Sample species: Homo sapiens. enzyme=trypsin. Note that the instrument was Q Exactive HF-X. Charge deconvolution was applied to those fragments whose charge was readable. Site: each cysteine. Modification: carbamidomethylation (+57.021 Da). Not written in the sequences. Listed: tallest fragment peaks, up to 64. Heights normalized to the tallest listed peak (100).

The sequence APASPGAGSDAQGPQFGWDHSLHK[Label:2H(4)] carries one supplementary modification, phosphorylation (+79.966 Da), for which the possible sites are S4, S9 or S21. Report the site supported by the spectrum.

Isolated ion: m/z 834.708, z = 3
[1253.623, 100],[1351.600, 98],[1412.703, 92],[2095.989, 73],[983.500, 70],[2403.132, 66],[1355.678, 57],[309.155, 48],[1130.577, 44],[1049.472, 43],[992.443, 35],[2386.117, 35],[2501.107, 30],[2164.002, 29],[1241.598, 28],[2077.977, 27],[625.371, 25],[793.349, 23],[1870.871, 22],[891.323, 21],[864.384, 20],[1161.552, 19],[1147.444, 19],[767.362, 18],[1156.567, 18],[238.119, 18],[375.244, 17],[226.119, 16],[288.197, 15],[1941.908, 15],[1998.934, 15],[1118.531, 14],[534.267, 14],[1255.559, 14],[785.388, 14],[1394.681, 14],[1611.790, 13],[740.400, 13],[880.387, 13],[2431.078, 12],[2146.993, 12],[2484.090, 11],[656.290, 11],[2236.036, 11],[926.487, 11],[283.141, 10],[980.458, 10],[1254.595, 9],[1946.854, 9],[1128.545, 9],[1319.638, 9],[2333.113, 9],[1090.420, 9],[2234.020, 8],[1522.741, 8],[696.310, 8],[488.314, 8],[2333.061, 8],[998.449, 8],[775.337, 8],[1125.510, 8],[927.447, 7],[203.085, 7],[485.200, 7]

Ion evidence (y17+ at 1870.871, y18+ at 1941.908 and y20+ at 2095.989) fits S4, not S9. Compatible with y8+ at 983.500, y12+ at 1412.703 and y20+ at 2095.989: S4. Not compatible: S21. site: S4 | peptide: APAS[Phospho]PGAGSDAQGPQFGWDHSLHK[Label:2H(4)].

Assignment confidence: 0.98
Marked peaks:
- int PQ, 226.119
- int QGP, 283.141
- y2+, 288.197
- b4-H3PO4+, 309.155
- int PGAGSD, 485.200
- y4+, 488.314
- b7-H3PO4+, 534.267
- y5+, 625.371
- y6+, 740.400
- b10-H3PO4+, 793.349
- b11-H3PO4+, 864.384
- b10+, 891.323
- y7+, 926.487
- y8+, 983.500
- b12-H3PO4+, 992.443
- b13-H3PO4+, 1049.472
- b12+, 1090.420
- y22-H3PO4++, 1118.531
- y9+, 1130.577
- b13+, 1147.444
- y10-NH3+, 1241.598
- y11+, 1355.678
- y12-H2O+, 1394.681
- y12+, 1412.703
- y13-H2O+, 1522.741
- y14+, 1611.790
- y17+, 1870.871
- y18+, 1941.908
- y19+, 1998.934
- y20-H2O+, 2077.977
- y20+, 2095.989
- y22-H3PO4+, 2236.036
- y23-H3PO4+, 2333.113
- y23+, 2431.078